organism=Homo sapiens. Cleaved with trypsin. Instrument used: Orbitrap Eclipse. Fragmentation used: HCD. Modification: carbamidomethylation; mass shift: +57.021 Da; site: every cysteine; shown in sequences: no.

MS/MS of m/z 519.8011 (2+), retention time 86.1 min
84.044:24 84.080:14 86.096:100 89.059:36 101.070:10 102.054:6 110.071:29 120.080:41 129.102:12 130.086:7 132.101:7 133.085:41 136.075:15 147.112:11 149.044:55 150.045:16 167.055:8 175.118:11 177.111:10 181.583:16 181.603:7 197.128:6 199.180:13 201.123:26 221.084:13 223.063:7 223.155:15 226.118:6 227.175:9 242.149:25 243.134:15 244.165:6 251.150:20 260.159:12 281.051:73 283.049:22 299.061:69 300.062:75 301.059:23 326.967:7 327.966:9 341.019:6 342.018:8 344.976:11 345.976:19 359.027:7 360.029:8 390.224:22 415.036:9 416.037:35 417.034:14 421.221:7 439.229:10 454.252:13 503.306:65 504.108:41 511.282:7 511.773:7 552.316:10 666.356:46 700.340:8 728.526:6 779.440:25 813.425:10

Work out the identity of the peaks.
y1 +L at 132.101; y2 +Q at 260.159; b2 +HI at 251.150; b4 +ST at 439.229; b5 +L at 552.316; b6 +N at 666.356; b7 +I at 779.440; b7^2+ at 390.224; b8^2+ +Q at 454.252; y2-H2O at 242.149; y2-NH3 at 243.134; b4-H2O at 421.221; a2 at 223.155; precursor-NH3^2+ at 511.282; imm(Q-NH3) at 84.044; imm(L/I) at 86.096; imm(Q) at 101.070; imm(H) at 110.071

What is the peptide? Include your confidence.
1. HISTLNIQL (high)